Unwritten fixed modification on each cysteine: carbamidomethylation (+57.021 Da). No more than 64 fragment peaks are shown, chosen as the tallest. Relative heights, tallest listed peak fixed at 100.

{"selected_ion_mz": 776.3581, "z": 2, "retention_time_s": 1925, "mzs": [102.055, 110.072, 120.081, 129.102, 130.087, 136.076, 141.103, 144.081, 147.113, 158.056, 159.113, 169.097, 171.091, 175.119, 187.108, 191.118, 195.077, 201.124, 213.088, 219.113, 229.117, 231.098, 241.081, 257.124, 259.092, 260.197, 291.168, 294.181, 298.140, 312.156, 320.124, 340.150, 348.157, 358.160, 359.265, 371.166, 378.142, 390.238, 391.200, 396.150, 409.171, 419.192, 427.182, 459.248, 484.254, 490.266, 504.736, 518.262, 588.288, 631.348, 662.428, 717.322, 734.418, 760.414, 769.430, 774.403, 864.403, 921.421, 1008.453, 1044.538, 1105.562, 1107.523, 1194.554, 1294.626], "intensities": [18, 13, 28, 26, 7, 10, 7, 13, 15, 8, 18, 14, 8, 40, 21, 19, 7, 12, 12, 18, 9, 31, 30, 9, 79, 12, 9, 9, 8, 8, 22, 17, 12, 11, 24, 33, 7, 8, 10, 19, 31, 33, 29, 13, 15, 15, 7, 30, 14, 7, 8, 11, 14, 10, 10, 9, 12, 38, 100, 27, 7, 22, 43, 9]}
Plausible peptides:
1) EEVSVSGFEEFHR 0.99
Formula: C68H98N18O24 | Calculated mass: 1550.7001 Da | Intensity explained: 53% | Cleavages seen: 9 of 12 | Residues the ladder does not order: F8-E9, F11-H12
Assignments:
102.055  a1
110.072  imm. H
120.081  imm. F
159.113  internal VS-CO
169.097  internal VS-H2O
175.119  y1
187.108  internal VS
201.124  internal EV-CO
229.117  internal EV
231.098  a2
241.081  b2-H2O
259.092  b2
340.150  b3-H2O
358.160  b3
391.200  internal VSGF
427.182  b4-H2O
459.248  y3
504.736  y8++
588.288  y4
864.403  y6
921.421  y7
1008.453  y8
1107.523  y9
1194.554  y10

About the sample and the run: In terms of species, the sample is from Homo sapiens. Acquired with HCD fragmentation.